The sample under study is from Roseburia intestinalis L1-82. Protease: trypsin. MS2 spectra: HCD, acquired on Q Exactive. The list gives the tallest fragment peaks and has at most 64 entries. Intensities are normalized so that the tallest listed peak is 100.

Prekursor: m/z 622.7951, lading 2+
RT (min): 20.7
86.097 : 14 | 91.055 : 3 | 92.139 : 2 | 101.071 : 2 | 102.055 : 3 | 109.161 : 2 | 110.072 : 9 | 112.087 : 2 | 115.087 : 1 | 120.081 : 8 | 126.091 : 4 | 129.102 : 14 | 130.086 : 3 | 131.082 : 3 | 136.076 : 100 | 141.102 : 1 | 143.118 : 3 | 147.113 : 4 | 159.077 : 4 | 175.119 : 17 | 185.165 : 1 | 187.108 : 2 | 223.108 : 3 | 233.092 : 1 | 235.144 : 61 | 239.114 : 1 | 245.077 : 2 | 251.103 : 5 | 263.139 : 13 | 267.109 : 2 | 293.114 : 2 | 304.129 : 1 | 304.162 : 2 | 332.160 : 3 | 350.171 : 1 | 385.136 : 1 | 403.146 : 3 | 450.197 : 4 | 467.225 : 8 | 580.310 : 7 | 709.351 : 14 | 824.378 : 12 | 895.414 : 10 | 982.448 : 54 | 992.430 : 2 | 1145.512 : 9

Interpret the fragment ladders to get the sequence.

Neutral mass 1243.576 Da (precursor m/z 622.7951, 2+).

Starting from water plus a proton (19.018), the y series reads from the C-terminus:
y1 175.119: +156.101 = R
y2 304.162: +129.043 = E
y3 467.225: +163.063 = Y
y4 580.310: +113.085 = L/I
y5 709.351: +129.041 = E
y6 824.378: +115.027 = D
y7 895.414: +71.036 = A
y8 982.448: +87.034 = S
y9 1145.512: +163.064 = Y
MH+ - last y ion: 99.07 = V

b ions read from the N-terminal end; the starting point is a proton (1.007):
b2 263.139: +262.132 = a gap that may be V + Y (this step gives no order)
b3 350.171: +87.032 = S

The assignment is VYSADEIYER, and calculation gives its mass as 1243.572 Da. These steps cannot tell L from I.

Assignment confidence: 0.99
Interpreted peaks: y1 175.119 | y2 304.162 | y3 467.225 | y4 580.310 | y5 709.351 | y6 824.378 | y7 895.414 | y8 982.448 | y9 1145.512 | b2 263.139 | b3 350.171 | y3-NH3 450.197 | b3-H2O 332.160 | a2 235.144 | int(SA-CO) 131.082 | int(SA) 159.077 | int(YS-CO) 223.108 | int(YS-H2O) 233.092 | int(DE) 245.077 | int(YS) 251.103 | int(YE) 293.114 | int(SADE) 403.146 | immonium L/I 86.097 | immonium E 102.055 | immonium R-NH3 112.087 | immonium Y 136.076